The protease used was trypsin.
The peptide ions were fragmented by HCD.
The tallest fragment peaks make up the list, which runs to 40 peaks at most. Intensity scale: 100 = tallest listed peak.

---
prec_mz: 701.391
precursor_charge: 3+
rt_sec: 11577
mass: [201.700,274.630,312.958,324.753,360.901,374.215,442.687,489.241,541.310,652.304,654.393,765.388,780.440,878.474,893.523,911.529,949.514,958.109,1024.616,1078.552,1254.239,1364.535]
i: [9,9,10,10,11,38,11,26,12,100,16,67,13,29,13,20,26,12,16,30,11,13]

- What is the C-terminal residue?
  R (arginine).

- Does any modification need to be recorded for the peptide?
  None.

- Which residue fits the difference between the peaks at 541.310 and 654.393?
  A gap of 113.083 fits leucine or isoleucine (L/I), residue mass 113.084.

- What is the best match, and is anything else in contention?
  NKNLAIGSLIEALLYDAQR - very high, 99%

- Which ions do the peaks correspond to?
  374.22 is y3; 489.24 is y4; 652.30 is y5; 765.39 is y6; 878.47 is y7; 949.51 is y8; 1078.55 is y9; 541.31 is b5; 654.39 is b6; 911.53 is b9; 1024.62 is b10; 780.44 is b8-H2O; 893.52 is b9-H2O